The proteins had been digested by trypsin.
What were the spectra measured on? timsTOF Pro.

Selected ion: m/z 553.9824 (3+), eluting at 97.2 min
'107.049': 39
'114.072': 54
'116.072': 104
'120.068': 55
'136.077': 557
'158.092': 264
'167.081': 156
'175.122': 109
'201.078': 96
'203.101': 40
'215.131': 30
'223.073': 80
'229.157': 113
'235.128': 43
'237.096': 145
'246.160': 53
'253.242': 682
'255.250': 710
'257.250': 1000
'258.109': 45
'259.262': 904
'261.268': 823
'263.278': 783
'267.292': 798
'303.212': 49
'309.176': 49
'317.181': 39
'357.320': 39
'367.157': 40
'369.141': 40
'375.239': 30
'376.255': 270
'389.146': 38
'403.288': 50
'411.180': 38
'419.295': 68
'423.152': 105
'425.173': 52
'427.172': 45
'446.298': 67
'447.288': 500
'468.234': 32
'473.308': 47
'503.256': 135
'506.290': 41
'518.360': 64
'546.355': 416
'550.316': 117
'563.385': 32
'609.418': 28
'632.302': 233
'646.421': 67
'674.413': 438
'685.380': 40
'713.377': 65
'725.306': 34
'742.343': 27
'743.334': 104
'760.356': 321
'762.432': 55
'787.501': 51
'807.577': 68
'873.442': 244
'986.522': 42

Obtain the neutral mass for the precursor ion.
Evaluating 3 × (m/z − 1.00728) gives 1658.925 Da.

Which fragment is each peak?
* 175.122 = y1+ +R
* 246.160 = y2+ +A
* 503.256 = y4+ +QE
* 632.302 = y5+ +E
* 760.356 = y6+ +Q
* 873.442 = y7+ +L
* 986.522 = y8+ +L
* 376.255 = b1+ +[TMTpro]-A
* 447.288 = b2+ +A
* 546.355 = b3+ +V
* 674.413 = b4+ +Q
* 787.501 = b5+ +L
* 158.092 = y1-NH3+
* 742.343 = y6-H2O+
* 743.334 = y6-NH3+
* 419.295 = a2+
* 518.360 = a3+
* 646.421 = a4+

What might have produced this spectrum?
* [TMTpro]-AAVQLLQEQEAR, 99%

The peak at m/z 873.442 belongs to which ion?
m/z 873.442 is labelled y7+, which refers to the last 7 residues (LQEQEAR), charge 1+.

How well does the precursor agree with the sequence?
That is an error of -1.4 ppm, since the calculated m/z is 553.9832.

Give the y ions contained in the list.
y1, y2, y4, y5, y6, y7 and y8.